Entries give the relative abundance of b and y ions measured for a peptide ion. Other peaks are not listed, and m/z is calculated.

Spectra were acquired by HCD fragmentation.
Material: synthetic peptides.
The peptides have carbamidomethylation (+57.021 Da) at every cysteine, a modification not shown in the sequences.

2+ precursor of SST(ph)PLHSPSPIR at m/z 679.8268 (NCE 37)
-----
m/z 175.071 h 70 id b2
m/z 175.119 h 310 id y1
m/z 385.256 h 190 id y3
m/z 397.219 h 60 id y7++
m/z 472.288 h 40 id y4
m/z 502.288 h 60 id y9++
m/z 569.341 h 999 id y5
m/z 592.795 h 30 id y10++
m/z 656.373 h 90 id y6
m/z 793.432 h 100 id y7
m/z 906.516 h 30 id y8
m/z 1003.568 h 130 id y9
-----

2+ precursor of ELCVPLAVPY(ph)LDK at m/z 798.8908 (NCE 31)
-----
m/z 147.113 h 10 id y1
m/z 243.134 h 70 id b2
m/z 262.140 h 10 id y2
m/z 375.224 h 20 id y3
m/z 403.165 h 410 id b3
m/z 502.233 h 30 id b4
m/z 548.278 h 90 id y9++
m/z 618.253 h 10 id y4
m/z 715.306 h 999 id y5
m/z 783.407 h 10 id b7
m/z 814.375 h 160 id y6
m/z 885.412 h 140 id y7
m/z 998.496 h 50 id y8
m/z 1095.549 h 859 id y9
m/z 1194.617 h 50 id y10
-----

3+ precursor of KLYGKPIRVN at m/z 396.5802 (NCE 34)
-----
m/z 133.061 h 51 id y1
m/z 232.129 h 13 id y2
m/z 242.186 h 25 id b2
m/z 299.687 h 329 id y5++
m/z 363.735 h 38 id y6++
m/z 388.230 h 177 id y3
m/z 392.245 h 25 id y7++
m/z 405.250 h 38 id b3
m/z 462.271 h 63 id b4
m/z 473.777 h 114 id y8++
m/z 501.314 h 303 id y4
m/z 530.319 h 51 id y9++
m/z 590.366 h 38 id b5
m/z 598.367 h 999 id y5
m/z 726.462 h 25 id y6
m/z 783.484 h 126 id y7
m/z 946.547 h 13 id y8
-----

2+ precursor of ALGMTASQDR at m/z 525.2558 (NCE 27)
-----
m/z 175.119 h 50 id y1
m/z 185.128 h 340 id b2
m/z 242.150 h 300 id b3
m/z 290.146 h 20 id y2
m/z 339.164 h 30 id y6++
m/z 373.190 h 50 id b4
m/z 404.685 h 30 id y7++
m/z 418.204 h 40 id y3
m/z 433.195 h 20 id y8++
m/z 474.238 h 40 id b5
m/z 489.737 h 80 id y9++
m/z 505.237 h 210 id y4
m/z 545.275 h 20 id b6
m/z 576.274 h 320 id y5
m/z 677.321 h 689 id y6
m/z 808.362 h 120 id y7
m/z 865.383 h 999 id y8
-----

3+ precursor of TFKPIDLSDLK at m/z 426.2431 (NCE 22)
-----
m/z 147.113 h 130 id y1
m/z 231.632 h 40 id y4++
m/z 249.123 h 230 id b2
m/z 260.197 h 899 id y2
m/z 288.174 h 130 id y5++
m/z 294.181 h 30 id b5++
m/z 345.687 h 40 id y6++
m/z 351.695 h 340 id b6++
m/z 375.224 h 110 id y3
m/z 377.218 h 50 id b3
m/z 408.237 h 80 id b7++
m/z 450.755 h 110 id y8++
m/z 451.753 h 30 id b8++
m/z 462.256 h 799 id y4
m/z 474.271 h 30 id b4
m/z 509.266 h 110 id b9++
m/z 514.803 h 999 id y9++
m/z 575.340 h 460 id y5
m/z 587.355 h 110 id b5
m/z 588.337 h 519 id y10++
m/z 690.367 h 440 id y6
m/z 702.382 h 559 id b6
m/z 803.451 h 30 id y7
m/z 815.466 h 60 id b7
m/z 900.504 h 410 id y8
m/z 902.498 h 40 id b8
m/z 1017.525 h 30 id b9
-----

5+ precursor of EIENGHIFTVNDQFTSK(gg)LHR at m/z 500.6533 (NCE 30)
-----
m/z 175.119 h 350 id y1
m/z 243.134 h 130 id b2
m/z 312.178 h 370 id y2
m/z 334.204 h 50 id y4++
m/z 377.720 h 280 id y5++
m/z 425.262 h 320 id y3
m/z 428.243 h 869 id y6++
m/z 501.778 h 999 id y7++
m/z 521.254 h 60 id b9++
m/z 565.807 h 140 id y8++
m/z 623.320 h 370 id y9++
m/z 667.400 h 140 id y4
m/z 680.342 h 460 id y10++
m/z 754.432 h 380 id y5
m/z 855.480 h 320 id y6
m/z 940.452 h 90 id b8
m/z 1002.548 h 110 id y7
m/z 1041.500 h 120 id b9
-----

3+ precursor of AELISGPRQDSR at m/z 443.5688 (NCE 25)
-----
m/z 201.087 h 210 id b2
m/z 262.151 h 210 id y2
m/z 314.171 h 60 id b3
m/z 408.210 h 50 id y7++
m/z 451.726 h 300 id y8++
m/z 508.268 h 350 id y9++
m/z 564.810 h 999 id y10++
m/z 629.331 h 110 id y11++
-----